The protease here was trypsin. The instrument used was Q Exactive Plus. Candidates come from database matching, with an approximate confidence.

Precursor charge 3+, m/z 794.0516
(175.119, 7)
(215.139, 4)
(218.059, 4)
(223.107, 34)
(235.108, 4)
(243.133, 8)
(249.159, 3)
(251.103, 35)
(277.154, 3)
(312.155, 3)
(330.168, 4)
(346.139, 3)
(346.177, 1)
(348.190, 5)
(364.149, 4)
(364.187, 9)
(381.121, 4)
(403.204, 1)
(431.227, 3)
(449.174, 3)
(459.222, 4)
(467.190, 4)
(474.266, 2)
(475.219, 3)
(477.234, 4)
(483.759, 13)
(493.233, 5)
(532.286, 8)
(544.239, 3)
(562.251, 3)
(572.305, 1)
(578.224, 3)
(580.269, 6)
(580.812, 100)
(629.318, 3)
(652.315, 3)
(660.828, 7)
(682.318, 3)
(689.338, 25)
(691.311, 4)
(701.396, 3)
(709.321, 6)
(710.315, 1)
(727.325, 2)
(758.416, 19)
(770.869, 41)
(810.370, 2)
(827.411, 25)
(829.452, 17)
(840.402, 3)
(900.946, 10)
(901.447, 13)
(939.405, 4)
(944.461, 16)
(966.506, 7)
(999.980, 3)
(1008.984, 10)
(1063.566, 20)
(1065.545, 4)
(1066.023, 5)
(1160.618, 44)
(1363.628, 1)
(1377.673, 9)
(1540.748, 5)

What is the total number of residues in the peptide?
22 residues long.

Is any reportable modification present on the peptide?
Yes, this peptide carries carbamidomethylation on C10.

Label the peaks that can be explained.
- y1 +R, 175.119
- y4 +GLE, 474.266
- y7 +GGI, 701.396
- y8 +G, 758.416
- y9 +A, 829.452
- y10 +H, 966.506
- y10(2+), 483.759
- y11 +P, 1063.566
- y11(2+), 532.286
- y12 +P, 1160.618
- y12(2+), 580.812
- y13(2+) +C(+57.02), 660.828
- y14 +G, 1377.673
- y14(2+), 689.338
- y15(2+) +Y, 770.869
- y16(2+) +L, 827.411
- y17(2+) +F, 900.946
- y18(2+) +S, 944.461
- y19(2+) +E, 1008.984
- b2 +SY, 251.103
- b3 +I, 364.187
- b4 +E, 493.233
- b6 +SF, 727.325
- y13-NH3(2+), 652.315
- y19-H2O(2+), 999.980
- b3-H2O, 346.177
- b4-H2O, 475.219
- b5-H2O, 562.251
- b6-H2O, 709.321
- a2, 223.107
- IE-CO internal, 215.139
- GC(+57.02) internal, 218.059
- SF internal, 235.108
- IE internal, 243.133
- YI-CO internal, 249.159
- YI internal, 277.154
- IES-H2O internal, 312.155
- IES internal, 330.168
- ESF-H2O internal, 346.139
- SFL internal, 348.190
- ESF internal, 364.149
- YGC(+57.02) internal, 381.121
- IESF internal, 477.234
- y17(2+) M+1, 901.447

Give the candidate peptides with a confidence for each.
SYIESFLYGC(+57.02)PPHAGGGIGLER
Assignment confidence: 0.99